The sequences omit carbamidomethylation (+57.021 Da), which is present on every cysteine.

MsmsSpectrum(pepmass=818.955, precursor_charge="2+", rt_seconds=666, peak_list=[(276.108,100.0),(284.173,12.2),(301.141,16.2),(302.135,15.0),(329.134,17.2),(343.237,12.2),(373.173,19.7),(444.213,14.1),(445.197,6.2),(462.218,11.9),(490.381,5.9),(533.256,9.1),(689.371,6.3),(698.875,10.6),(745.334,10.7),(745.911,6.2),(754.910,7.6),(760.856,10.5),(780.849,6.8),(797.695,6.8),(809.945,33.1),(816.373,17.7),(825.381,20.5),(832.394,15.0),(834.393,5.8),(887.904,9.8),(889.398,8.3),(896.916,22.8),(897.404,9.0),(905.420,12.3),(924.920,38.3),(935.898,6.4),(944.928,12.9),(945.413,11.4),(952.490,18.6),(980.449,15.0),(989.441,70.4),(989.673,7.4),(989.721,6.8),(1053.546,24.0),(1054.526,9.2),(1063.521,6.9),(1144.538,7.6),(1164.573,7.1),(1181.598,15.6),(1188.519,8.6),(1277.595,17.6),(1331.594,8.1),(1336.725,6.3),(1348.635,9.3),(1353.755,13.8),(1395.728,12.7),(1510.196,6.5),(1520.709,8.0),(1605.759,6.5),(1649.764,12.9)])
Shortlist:
1. LKTIQTGPEGQTVHK, probability 99%
Theoretical neutral mass: 1635.8944 Da
Intensity explained: 20%
Cleavages seen: 7 of 14
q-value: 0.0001
Protein: Succinate--CoA ligase [ADP-forming] subunit beta (sucC, Q1D6I9)
Location: 81-95
Neutral mass: 1635.895 Da
Annotation: y2 284.173 | b3 343.237 | y13-H2O²⁺ 689.371 | b14²⁺ 745.911 | parent-H2O²⁺ 809.945 | y9 952.490 | y10 1053.546 | y11-NH3 1164.573 | y11 1181.598 | b13-NH3 1336.725 | b13 1353.755 | y13 1395.728

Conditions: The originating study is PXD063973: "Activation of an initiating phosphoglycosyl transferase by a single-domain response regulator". Species: Myxococcus xanthus DK 1622. Experimental condition: strain: DK1622 background; material: cells. Proteins were proteolysed with trypsin. Precursors were fragmented using HCD; instrument: Orbitrap Exploris 480.